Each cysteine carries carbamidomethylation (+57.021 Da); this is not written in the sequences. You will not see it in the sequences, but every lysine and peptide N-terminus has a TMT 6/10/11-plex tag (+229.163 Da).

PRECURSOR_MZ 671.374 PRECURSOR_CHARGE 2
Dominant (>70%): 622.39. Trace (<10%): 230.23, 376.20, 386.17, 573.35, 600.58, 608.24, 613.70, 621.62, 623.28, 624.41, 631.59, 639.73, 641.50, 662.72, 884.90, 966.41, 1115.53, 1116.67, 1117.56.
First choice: RRAEGS[Phospho]K
Chance of being right: 0.95
Calculated mass: 1340.7331 Da
Bond coverage: 2 of 6
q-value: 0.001
Source protein: RIKEN cDNA 4930407I10 gene (4930407I10Rik, D3Z5T8)
Position in protein: 973-979
Species: Mus musculus
Residues whose order the peaks leave open: R2-S6
Peaks accounted for: 376.20 is y1; 386.17 is b1; 622.39 is p-H3PO4++; 966.41 is b6

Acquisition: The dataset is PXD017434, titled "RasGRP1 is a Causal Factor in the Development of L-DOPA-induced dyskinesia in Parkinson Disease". The sample was prepared from Mus musculus. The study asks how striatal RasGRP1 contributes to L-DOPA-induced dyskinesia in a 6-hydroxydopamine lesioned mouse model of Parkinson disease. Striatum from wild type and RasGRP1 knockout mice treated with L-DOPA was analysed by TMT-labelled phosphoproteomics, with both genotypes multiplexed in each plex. The peptides result from digestion with trypsin. Spectra were recorded on Orbitrap Fusion using CID fragmentation. Fragment masses are of low resolution, good to about 0.5 m/z.